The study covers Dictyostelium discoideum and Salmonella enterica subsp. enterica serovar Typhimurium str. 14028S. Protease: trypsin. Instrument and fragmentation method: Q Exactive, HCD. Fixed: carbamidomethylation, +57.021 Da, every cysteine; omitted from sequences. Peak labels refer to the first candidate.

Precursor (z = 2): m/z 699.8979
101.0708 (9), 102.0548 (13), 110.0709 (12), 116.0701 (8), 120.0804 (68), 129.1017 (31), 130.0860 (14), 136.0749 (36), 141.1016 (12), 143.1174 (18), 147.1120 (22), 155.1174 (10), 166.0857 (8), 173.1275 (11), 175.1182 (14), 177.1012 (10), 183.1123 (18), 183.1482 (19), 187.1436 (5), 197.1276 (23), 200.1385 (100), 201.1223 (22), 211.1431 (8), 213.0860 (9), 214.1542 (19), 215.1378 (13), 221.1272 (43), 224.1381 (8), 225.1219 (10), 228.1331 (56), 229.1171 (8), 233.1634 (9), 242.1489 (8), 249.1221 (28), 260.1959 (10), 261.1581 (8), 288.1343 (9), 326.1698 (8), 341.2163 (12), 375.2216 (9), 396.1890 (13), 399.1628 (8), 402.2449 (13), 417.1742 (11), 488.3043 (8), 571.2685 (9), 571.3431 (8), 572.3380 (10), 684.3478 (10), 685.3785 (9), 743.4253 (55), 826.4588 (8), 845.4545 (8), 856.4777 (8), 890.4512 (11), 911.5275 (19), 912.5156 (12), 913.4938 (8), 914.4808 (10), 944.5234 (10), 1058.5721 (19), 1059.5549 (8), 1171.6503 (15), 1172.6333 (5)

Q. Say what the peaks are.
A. 200.1385 (a2); 228.1331 (b2); 129.1017 (y1-H2O); 147.1120 (y1); 1058.5721 (y9); 1171.6503 (y10); 130.0860 (y1-NH3); 102.0548 (E immonium); 341.2163 (b3); 944.5234 (y8); 375.2216 (y3); 845.4545 (y7); 488.3043 (y4)

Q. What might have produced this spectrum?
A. NIINVN[+0.9840]ELIVEK
Certainty: 0.95

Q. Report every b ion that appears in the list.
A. b2 and b3.

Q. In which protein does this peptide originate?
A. Branched-chain-amino-acid aminotransferase (bcaA, Q54N47, Dictyostelium discoideum), residues 14 to 25.

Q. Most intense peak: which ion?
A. That's a2 at m/z 200.1385, in other words the first 2 residues (NI), charge 1+, minus CO.